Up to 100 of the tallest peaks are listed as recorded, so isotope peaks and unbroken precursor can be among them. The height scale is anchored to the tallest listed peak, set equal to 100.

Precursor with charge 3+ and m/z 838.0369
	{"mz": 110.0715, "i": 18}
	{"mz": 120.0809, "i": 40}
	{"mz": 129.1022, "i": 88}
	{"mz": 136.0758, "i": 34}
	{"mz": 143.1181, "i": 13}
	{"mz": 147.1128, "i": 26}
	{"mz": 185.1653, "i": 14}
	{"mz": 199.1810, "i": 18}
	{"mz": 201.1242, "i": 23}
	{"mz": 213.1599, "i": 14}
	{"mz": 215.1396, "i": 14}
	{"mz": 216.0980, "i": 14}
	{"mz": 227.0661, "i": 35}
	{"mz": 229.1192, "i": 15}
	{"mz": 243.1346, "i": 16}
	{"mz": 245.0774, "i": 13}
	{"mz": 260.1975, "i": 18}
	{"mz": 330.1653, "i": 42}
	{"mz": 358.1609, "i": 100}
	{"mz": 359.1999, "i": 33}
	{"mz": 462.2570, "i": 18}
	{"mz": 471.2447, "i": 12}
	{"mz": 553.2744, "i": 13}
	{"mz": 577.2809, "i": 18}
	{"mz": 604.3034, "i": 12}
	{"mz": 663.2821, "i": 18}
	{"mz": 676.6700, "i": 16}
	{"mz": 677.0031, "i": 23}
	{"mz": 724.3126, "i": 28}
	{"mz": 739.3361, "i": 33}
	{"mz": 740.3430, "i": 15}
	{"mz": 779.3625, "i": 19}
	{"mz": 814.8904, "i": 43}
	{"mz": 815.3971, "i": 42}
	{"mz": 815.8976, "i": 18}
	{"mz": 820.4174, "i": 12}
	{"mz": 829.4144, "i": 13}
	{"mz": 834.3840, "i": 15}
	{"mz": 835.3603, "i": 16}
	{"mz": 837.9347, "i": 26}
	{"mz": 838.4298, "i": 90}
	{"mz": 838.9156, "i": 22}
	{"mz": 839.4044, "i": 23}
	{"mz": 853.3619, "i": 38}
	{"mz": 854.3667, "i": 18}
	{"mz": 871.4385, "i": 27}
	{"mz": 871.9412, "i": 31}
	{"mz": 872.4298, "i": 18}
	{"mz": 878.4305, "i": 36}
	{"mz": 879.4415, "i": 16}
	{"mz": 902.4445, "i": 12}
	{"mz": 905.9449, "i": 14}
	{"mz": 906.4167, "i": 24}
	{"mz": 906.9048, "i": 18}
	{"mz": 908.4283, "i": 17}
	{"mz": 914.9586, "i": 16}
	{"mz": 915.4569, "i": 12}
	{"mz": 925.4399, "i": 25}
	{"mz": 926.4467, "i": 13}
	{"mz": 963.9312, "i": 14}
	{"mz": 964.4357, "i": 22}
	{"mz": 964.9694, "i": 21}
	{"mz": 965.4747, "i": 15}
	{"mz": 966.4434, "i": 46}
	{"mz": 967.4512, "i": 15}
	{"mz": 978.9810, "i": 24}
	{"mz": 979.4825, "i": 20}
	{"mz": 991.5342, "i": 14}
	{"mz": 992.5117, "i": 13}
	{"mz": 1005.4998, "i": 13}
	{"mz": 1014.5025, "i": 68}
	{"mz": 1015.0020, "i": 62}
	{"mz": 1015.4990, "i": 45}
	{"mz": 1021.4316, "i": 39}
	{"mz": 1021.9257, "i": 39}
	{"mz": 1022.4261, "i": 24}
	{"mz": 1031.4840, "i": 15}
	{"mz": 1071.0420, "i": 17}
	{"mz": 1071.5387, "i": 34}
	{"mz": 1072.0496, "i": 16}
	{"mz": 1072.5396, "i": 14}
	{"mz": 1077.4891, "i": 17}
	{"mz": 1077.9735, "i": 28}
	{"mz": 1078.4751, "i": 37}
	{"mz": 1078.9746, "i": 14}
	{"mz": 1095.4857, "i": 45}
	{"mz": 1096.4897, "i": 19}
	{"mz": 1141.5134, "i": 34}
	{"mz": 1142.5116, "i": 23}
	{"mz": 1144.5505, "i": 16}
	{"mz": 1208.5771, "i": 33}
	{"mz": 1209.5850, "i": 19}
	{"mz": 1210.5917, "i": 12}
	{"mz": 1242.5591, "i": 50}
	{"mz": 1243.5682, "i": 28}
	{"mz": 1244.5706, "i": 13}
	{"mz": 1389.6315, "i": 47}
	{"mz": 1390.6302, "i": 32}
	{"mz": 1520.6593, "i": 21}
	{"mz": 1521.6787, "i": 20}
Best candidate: [Acetyl]-SDLLDDGSFMFTSESVGEGHPDK
Estimated probability: 99%
Other candidates: none
PTMs: acetylation on the N-terminus; Chemical formula: C107H158N26O42S; Calculated mass: 2511.0748 Da; Precursor mass error: +5.6 ppm; Bonds covered: 15 of 22; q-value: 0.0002; From protein: S-adenosylmethionine synthase (mat1a, A0A2U9CGH2); Position in protein: 2-24; Order not shown by the fragments: S1-D2, G7-S8, S13-E14, S15-V16, G17-E18, G19-H20, P21-D22
Ion assignments:
immonium H	110.0715
immonium F	120.0809
y1-H2O	129.1022
y1	147.1128
b2-H2O	227.0661
b2	245.0774
a3	330.1653
b3	358.1609
y3	359.1999
b4	471.2447
y5	553.2744
y7	739.3361
y7 isotope	740.3430
y15++	834.3840
y17++	906.4167
y9-NH3	908.4283
y9	925.4399
y9 isotope	926.4467
y18++	963.9312
y18++ isotope	964.4357
y19++	1021.4316
y19++ isotope	1021.9257
y19++ 2nd isotope	1022.4261
y20++	1077.9735
y20++ isotope	1078.4751
y20++ 2nd isotope	1078.9746
y11	1141.5134
y11 isotope	1142.5116
y12	1242.5591
y12 isotope	1243.5682
y12 2nd isotope	1244.5706
y13	1389.6315
y13 isotope	1390.6302
y14	1520.6593

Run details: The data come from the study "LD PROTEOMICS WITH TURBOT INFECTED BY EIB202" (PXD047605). Source organism: Scophthalmus maximus. Digestion of the proteins employed trypsin. Fragmentation was carried out by HCD, with Q Exactive HF as the instrument.